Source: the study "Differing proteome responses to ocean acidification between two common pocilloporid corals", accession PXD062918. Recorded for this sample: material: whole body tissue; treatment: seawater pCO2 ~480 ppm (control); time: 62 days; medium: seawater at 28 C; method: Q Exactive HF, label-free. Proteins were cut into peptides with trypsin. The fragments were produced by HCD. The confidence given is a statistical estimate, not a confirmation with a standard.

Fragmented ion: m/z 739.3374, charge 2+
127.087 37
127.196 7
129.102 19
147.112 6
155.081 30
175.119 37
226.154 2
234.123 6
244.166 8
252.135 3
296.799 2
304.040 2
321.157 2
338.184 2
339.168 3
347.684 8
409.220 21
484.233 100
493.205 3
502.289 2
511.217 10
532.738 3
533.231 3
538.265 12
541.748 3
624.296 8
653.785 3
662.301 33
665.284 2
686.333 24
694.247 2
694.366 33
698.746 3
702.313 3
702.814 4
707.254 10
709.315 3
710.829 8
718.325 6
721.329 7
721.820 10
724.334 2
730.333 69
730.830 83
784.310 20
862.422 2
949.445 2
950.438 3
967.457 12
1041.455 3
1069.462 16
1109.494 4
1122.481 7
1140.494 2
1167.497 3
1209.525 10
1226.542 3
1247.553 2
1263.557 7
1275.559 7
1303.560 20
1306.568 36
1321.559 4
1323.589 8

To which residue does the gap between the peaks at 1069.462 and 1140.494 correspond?
Here the gap is 71.032, a match for alanine (A) with its residue mass of 71.037.

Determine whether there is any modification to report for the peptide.
None.

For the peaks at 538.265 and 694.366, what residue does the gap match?
The observed gap, 156.101, agrees with the residue mass of arginine (R), 156.101.

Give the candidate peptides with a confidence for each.
GPPSGDSADREAYR (very strong)

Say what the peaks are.
127.09 -> a2, 155.08 -> b2, 175.12 -> y1, 234.12 -> b3-H2O, 252.14 -> b3, 321.16 -> b4-H2O, 338.18 -> y2, 339.17 -> b4, 409.22 -> y3, 484.23 -> y8++, 493.21 -> b6-H2O, 511.22 -> b6, 532.74 -> y9-H2O++, 533.23 -> y9-NH3++, 538.27 -> y4, 541.75 -> y9++, 653.79 -> y12-NH3++, 662.30 -> y12++, 694.37 -> y5, 702.31 -> y13-NH3++, 702.81 -> y13-NH3++ isotope, 710.83 -> y13++, 730.33 -> precursor-H2O++, 730.83 -> precursor-NH3++, 784.31 -> b9, 862.42 -> y7-H2O, 949.45 -> y8-H2O, 950.44 -> y8-NH3, 967.46 -> y8, 1041.46 -> a11, 1069.46 -> b11, 1122.48 -> b12-H2O, 1140.49 -> b12, 1209.53 -> y11-NH3, 1226.54 -> y11, 1275.56 -> a13, 1303.56 -> b13, 1306.57 -> y12-NH3, 1323.59 -> y12